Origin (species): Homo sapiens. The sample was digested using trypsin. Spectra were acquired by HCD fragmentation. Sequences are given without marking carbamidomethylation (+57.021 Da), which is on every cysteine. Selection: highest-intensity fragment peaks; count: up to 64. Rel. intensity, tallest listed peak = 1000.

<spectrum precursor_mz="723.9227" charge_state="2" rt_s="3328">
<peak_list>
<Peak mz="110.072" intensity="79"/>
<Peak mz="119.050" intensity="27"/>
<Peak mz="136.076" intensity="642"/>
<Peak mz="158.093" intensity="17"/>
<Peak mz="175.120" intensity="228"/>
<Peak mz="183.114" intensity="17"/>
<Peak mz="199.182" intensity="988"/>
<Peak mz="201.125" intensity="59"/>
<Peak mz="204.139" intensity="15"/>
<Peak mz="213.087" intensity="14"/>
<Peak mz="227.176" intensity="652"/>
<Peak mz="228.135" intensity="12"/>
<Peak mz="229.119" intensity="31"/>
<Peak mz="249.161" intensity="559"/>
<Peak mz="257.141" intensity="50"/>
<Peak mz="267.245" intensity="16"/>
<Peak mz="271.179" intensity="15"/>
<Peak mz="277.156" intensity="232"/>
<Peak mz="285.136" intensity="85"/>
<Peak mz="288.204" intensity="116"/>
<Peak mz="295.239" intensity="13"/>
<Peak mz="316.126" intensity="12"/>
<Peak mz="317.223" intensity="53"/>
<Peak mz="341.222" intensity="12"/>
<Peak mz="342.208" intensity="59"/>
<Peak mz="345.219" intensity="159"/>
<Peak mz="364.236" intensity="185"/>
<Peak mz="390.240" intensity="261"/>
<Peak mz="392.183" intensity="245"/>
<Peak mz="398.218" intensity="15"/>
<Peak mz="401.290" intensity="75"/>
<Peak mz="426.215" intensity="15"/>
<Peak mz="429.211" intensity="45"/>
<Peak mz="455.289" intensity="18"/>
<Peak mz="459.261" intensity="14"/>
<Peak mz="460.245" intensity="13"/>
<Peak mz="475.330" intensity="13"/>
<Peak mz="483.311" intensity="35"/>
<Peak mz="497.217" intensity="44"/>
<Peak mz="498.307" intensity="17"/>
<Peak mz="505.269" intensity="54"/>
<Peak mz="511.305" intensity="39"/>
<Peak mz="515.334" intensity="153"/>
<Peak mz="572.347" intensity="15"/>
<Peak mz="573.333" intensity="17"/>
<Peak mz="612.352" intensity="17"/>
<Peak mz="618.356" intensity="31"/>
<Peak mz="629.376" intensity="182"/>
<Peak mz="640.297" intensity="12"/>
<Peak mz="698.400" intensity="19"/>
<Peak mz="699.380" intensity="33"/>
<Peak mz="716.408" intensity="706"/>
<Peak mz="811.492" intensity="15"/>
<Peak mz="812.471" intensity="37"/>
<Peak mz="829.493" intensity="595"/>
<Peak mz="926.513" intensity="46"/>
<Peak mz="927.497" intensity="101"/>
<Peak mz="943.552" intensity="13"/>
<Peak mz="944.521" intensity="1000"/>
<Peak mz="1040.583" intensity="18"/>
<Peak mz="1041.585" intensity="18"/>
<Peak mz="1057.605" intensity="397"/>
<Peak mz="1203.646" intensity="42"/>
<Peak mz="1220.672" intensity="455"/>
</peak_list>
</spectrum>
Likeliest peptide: LIYLN(+0.98)LSNNLIR
How sure: 99%
Also possible: nothing close
Calculated mass: 1445.8242 Da | Mass error: +4.6 ppm | Explained intensity: 89% | Cleavages seen: 10 of 11 | Protein: Transforming growth factor beta activator LRRC32 (LRRC32, Q14392) | Species: Homo sapiens
Interpreted peaks: 136.076 Y immonium, 158.093 y1-17, 175.120 y1, 183.114 int. LS-18, 199.182 a2, 201.125 int. LS, 227.176 b2, 228.135 int. NL, 229.119 int. LN(+0.98), 249.161 int. IY-28, 271.179 y2-17, 277.156 int. IY, 288.204 y2, 316.126 int. SNN, 341.222 int. NLI, 390.240 b3, 392.183 int. YLN(+0.98), 401.290 y3, 429.211 int. LSNN, 498.307 y4-17, 505.269 int. IYLN(+0.98), 515.334 y4, 612.352 y5-17, 618.356 b5, 629.376 y5, 698.400 y6-18, 699.380 y6-17, 716.408 y6, 812.471 y7-17, 829.493 y7, 926.513 y8-18, 927.497 y8-17, 944.521 y8, 1040.583 y9-17, 1041.585 y9-17 isotope, 1057.605 y9, 1203.646 y10-17, 1220.672 y10